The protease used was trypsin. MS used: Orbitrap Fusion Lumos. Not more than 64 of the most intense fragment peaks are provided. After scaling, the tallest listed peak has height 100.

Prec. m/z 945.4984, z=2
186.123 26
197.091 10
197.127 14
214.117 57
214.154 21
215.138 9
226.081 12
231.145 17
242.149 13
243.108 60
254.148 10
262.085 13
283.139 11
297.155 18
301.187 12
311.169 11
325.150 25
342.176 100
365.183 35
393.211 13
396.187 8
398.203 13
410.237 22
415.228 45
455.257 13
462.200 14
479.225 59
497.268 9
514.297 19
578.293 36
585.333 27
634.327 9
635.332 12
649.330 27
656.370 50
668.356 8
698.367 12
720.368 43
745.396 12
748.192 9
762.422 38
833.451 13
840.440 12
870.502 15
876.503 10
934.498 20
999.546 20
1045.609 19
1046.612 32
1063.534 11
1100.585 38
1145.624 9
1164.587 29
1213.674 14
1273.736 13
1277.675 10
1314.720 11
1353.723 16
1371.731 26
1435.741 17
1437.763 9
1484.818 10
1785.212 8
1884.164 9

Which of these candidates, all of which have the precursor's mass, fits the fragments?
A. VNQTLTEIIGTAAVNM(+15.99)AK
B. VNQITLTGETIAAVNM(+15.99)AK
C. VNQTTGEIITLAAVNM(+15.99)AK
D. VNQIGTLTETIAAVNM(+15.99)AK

(D)
Matched fragment ions of the b and y series: 7 for A, 12 for B, 9 for C and 14 for D.

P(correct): 99%
What each peak is: 186.123 -> a2, 197.091 -> b2-NH3, 197.127 -> internal TL-H2O, 214.117 -> b2, 214.154 -> internal QI-CO, 215.138 -> internal TL, 242.149 -> internal QI, 243.108 -> internal NQ, 262.085 -> internal NM(+15.99), 301.187 -> y3-CH4SO, 325.150 -> b3-NH3, 342.176 -> b3, 365.183 -> y3, 415.228 -> y4-CH4SO, 455.257 -> b4, 462.200 -> y4-NH3, 479.225 -> y4, 514.297 -> y5-CH4SO, 578.293 -> y5, 585.333 -> y6-CH4SO, 649.330 -> y6, 656.370 -> y7-CH4SO, 720.368 -> y7, 833.451 -> y8, 870.502 -> y9-CH4SO, 934.498 -> y9, 999.546 -> y10-CH4SO, 1063.534 -> y10, 1100.585 -> y11-CH4SO, 1164.587 -> y11, 1213.674 -> y12-CH4SO, 1277.675 -> y12, 1314.720 -> y13-CH4SO, 1435.741 -> y14, 1484.818 -> y15-CH4SO